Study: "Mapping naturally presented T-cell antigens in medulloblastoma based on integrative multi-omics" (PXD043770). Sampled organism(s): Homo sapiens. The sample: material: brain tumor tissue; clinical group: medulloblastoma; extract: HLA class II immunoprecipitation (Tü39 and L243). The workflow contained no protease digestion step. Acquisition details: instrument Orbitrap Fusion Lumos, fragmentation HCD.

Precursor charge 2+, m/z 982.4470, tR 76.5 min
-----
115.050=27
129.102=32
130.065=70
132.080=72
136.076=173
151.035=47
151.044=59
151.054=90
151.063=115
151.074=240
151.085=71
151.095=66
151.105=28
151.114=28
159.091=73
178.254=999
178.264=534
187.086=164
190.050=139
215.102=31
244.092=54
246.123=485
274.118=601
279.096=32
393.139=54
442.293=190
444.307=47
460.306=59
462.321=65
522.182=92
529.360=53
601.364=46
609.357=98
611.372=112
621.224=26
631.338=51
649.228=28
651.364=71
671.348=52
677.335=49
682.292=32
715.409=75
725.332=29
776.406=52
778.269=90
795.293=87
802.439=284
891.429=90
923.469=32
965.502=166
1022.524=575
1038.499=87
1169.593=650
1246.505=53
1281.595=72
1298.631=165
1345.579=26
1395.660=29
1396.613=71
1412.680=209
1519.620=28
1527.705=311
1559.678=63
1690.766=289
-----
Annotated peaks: y5 = 601.364 | y6 = 715.409 | y7 = 802.439 | y8 = 965.502 | y9 = 1022.524 | y10 = 1169.593 | y11 = 1298.631 | y12 = 1412.680 | y13 = 1527.705 | y14 = 1690.766 | b2 = 274.118 | b6 = 795.293 | b12 = 1519.620 | y12-NH3 = 1395.660 | b5-NH3 = 649.228 | b6-NH3 = 778.269 | a2 = 246.123 | internal-VD = 215.102 | internal-NE = 244.092 | internal-YD = 279.096 | internal-YDN = 393.139 | internal-YDNE = 522.182 | immonium Y = 136.076 | immonium W = 159.091
Peptide call: SWYDNEFGYSNRVVDL [0.99]
Formula: C89H122N22O29 | Calculated monoisotopic mass: 1962.8748 Da | Error: +2.4 ppm | Matched intensity: 52% | Bonds covered: 11 of 15 | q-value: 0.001 | From protein: Glyceraldehyde-3-phosphate dehydrogenase (GAPDH, P04406) | Position in protein: 312-327 | Organism: Homo sapiens